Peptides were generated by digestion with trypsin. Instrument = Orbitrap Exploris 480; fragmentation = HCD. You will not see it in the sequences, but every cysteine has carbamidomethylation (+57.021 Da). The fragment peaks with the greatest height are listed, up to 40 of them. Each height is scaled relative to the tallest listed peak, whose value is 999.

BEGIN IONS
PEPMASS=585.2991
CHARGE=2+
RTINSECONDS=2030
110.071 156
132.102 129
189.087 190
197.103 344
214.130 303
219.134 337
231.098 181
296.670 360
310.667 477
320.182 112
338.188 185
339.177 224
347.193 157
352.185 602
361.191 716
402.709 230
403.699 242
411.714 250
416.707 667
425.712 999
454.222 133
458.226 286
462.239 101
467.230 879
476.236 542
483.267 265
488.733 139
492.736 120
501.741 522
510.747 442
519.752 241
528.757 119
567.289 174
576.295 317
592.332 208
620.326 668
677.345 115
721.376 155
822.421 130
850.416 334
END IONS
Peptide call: GRPATHTETSI [0.99]
Modified residues: none; Share of listed intensity explained: 74%; Bond coverage: 7 of 10; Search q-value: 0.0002
What each peak is:
110.071,immonium H
132.102,y1
189.087,internal TS
197.103,b2-NH3
214.130,b2
219.134,y2
231.098,internal TE
310.667,b6²⁺
320.182,y3
352.185,b7-H2O²⁺
361.191,b7²⁺
416.707,b8-H2O²⁺
425.712,b8²⁺
467.230,b9-H2O²⁺
476.236,b9²⁺
483.267,b5
510.747,b10-H2O²⁺
519.752,b10²⁺
576.295,parent-H2O²⁺
592.332,a6
620.326,b6
721.376,b7
822.421,a8
850.416,b8